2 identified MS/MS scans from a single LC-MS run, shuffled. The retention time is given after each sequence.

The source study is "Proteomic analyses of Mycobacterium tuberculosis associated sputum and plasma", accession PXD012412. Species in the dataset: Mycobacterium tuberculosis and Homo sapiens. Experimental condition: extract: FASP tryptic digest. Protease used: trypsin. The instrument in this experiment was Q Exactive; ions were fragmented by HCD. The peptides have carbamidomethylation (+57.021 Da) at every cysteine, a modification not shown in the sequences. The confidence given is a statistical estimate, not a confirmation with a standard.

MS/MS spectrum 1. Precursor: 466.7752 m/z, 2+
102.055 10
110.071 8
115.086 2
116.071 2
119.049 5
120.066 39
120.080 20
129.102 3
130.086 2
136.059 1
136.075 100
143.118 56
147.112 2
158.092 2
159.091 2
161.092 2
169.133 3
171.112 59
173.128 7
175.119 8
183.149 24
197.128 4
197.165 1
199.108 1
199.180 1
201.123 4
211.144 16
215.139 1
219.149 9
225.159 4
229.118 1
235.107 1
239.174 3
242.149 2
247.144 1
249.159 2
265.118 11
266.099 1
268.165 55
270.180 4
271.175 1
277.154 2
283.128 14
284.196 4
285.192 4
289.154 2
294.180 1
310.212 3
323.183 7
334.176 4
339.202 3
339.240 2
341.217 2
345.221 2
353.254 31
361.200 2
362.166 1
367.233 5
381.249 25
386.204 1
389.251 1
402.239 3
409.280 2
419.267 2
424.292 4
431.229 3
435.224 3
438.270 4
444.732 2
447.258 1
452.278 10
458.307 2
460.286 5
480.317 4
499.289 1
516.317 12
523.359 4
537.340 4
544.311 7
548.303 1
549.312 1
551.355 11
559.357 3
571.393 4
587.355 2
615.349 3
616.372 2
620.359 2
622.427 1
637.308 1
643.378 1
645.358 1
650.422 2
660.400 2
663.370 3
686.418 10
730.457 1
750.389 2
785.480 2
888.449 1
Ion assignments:
120.066	y1
283.128	y2
663.370	y6
171.112	b2
270.180	b3
367.233	b4
480.317	b5
537.340	b6
650.422	b7
102.055	y1-H2O
265.118	y2-H2O
435.224	y4-H2O
548.303	y5-H2O
645.358	y6-H2O
143.118	a2
339.240	a4
622.427	a7
169.133	int(VP-CO)
183.149	int(PL-CO)
197.128	int(VP)
211.144	int(PL)
249.159	int(LY-CO)
268.165	int(PLG)
277.154	int(LY)
284.196	int(LGL)
310.212	int(VPL)
334.176	int(GLY)
381.249	int(PLGL)
409.280	int(VVPL)
447.258	int(LGLY)
544.311	int(PLGLY)
136.075	immonium Y
Peptide matches:
1. AVVPLGLYT: secure, 99%
Elution time: 76.3 minutes

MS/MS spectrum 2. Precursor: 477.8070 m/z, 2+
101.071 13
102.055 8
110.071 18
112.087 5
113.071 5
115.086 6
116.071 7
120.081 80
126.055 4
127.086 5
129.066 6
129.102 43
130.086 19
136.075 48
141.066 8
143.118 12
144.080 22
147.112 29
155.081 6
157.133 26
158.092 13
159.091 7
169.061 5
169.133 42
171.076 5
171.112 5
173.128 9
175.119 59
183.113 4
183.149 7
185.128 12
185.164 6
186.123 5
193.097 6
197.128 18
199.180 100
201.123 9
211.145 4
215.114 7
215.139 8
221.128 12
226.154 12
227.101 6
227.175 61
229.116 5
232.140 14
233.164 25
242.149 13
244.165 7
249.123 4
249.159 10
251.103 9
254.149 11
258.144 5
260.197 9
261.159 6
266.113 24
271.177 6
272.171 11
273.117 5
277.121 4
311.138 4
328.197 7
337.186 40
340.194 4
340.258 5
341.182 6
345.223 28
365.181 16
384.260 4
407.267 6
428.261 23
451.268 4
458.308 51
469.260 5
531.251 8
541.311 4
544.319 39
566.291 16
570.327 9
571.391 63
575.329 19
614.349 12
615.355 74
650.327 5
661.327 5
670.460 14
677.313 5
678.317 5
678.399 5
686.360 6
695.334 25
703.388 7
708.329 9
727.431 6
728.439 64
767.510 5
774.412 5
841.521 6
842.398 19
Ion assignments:
175.119	y1
544.319	y5
615.355	y6
728.439	y7
841.521	y8
227.175	b2
340.258	b3
158.092	y1-NH3
199.180	a2
242.149	int(IAG)
101.071	immonium Q
112.087	immonium R-NH3
Peptide matches:
1. LLIAGLQAR: secure, 98%
Elution time: 55.9 minutes